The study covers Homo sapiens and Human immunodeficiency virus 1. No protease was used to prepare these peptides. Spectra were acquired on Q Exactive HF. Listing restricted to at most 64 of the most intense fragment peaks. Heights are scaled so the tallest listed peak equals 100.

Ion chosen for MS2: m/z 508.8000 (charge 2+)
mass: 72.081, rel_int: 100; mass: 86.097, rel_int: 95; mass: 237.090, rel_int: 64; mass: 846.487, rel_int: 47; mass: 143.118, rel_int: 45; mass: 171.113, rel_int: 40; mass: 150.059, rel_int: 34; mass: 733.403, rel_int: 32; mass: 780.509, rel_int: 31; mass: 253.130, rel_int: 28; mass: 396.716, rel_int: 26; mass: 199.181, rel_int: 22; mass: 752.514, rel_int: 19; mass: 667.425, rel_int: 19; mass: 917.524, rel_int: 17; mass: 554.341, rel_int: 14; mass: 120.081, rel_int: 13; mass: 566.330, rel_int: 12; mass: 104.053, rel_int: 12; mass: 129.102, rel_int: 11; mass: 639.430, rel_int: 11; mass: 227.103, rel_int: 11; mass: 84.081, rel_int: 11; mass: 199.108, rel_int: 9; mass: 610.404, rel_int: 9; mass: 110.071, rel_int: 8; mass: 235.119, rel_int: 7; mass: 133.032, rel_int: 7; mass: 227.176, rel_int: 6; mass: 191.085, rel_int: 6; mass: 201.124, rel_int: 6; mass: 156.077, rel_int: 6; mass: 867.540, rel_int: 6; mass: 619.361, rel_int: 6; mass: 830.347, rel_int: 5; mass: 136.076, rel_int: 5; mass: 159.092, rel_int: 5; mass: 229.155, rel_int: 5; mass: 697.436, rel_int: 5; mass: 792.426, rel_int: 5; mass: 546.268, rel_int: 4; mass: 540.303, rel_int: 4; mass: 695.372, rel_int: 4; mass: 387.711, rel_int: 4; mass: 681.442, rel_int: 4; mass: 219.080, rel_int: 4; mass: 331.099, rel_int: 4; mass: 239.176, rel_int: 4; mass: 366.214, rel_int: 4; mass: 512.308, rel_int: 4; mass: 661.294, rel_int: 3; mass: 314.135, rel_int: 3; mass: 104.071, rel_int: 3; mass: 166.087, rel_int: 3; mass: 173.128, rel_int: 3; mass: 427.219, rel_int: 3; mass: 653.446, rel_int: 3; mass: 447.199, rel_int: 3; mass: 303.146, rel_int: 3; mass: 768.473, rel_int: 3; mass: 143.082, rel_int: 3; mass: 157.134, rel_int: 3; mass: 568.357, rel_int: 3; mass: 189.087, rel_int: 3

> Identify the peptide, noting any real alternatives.
VAINRLLSM
Match probability: 99%
Next best: none close

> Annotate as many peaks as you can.
* 150.059 = y1
* 237.090 = y2
* 619.361 = y5
* 733.403 = y6
* 846.487 = y7
* 917.524 = y8
* 171.113 = b2
* 554.341 = b5
* 667.425 = b6
* 780.509 = b7
* 867.540 = b8
* 219.080 = y2-H2O
* 143.118 = a2
* 639.430 = a6
* 752.514 = a7
* 173.128 = int. LS-CO
* 199.181 = int. LL-CO
* 201.124 = int. LS
* 227.176 = int. LL
* 72.081 = imm V
* 86.097 = imm L/I
* 104.053 = imm M

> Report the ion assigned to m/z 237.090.
Peak m/z 237.090 -> y2: the last 2 residues (SM), charge 1+.

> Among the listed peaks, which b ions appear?
b2, b5, b6, b7 and b8.

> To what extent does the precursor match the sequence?
From the calculated m/z, 508.7997, an error of +0.6 ppm follows.